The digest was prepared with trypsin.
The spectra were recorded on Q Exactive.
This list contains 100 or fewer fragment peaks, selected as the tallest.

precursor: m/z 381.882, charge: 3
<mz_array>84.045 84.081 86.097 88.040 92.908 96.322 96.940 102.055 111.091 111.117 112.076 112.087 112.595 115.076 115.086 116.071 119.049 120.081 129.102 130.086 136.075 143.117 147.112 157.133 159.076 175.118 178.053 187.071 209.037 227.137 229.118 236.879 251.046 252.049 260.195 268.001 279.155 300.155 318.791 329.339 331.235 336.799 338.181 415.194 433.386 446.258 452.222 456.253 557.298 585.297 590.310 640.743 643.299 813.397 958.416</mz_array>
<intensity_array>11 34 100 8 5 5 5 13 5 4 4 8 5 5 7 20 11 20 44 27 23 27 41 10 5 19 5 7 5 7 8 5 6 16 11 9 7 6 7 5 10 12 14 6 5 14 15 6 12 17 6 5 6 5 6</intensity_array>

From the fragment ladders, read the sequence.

The precursor has m/z 381.882 and charge 3+, which gives a neutral mass of 1142.624 Da.

In the y series, reading runs from the C-terminus and begins at water plus a proton (19.018):
y1 147.112: +128.094 = K
y2 260.195: +113.083 = L/I
y3 331.235: +71.040 = A
y4 446.258: +115.023 = D
What remains between the final y ion and the whole peptide (MH+)? 697.37 = a stretch that the mass alone does not identify

Series: b; read from: N-terminus; start: a proton (1.007):
b? 456.253: +455.246 = a stretch that the mass alone does not identify
b? 585.297: +129.044 = E
b? 813.397: +228.100 = a gap that could be D + L/I, or E + V, or M + P, or N + N
What is left from the last b ion to MH+ less water: 312.22 = a stretch that the mass alone does not identify

Between the cleavages of b 585.297 and y 446.258, by the precursor mass: 113.08 = L/I

Combined: [455.246 Da]ELDALK. These steps give only the mass of each gap. L = Leu or Ile.

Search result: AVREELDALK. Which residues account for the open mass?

455.246 Da is AVRE, whose residues add up to 455.249.
Total: 1142.630 Da calculated, 1142.624 Da from the precursor.

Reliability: 0.99
Peak annotations:
imm(E-H2O) 84.045
imm(K-NH3) 84.081
imm(L/I) 86.097
imm(D) 88.040
imm(E) 102.055
imm(R-NH3) 112.087
y1-H2O 129.102
y1-NH3 130.086
a2 143.117
y1 147.112
y2 260.195
int LDA 300.155
y3 331.235
int REE 415.194
y4 446.258
b4 456.253
a5 557.298
b5 585.297
b7 813.397